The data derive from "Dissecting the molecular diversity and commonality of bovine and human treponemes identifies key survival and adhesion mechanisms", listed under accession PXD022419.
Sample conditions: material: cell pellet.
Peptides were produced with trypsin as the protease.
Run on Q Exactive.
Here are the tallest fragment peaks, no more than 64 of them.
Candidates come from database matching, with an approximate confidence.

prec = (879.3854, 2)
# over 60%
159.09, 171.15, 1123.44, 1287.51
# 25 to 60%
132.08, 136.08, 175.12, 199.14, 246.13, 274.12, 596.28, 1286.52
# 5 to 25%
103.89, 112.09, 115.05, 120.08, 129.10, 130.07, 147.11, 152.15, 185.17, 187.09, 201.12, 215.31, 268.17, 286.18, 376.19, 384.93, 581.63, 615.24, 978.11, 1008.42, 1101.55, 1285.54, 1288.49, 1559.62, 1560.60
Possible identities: {"VVSWYDN(-17.03)EWGYSNR": "70%", "none of these": "30%"}
Annotated peaks: 112.09 is R-NH3 immonium, 136.08 is Y immonium, 159.09 is W immonium, 171.15 is a_2, 175.12 is y_1, 199.14 is b_2, 246.13 is internal-SW-CO, 268.17 is b_3-H2O, 274.12 is internal-SW, 286.18 is b_3, 376.19 is y_3, 596.28 is y_5, 1008.42 is y_8, 1123.44 is y_9, 1286.52 is y_10, 1559.62 is y_12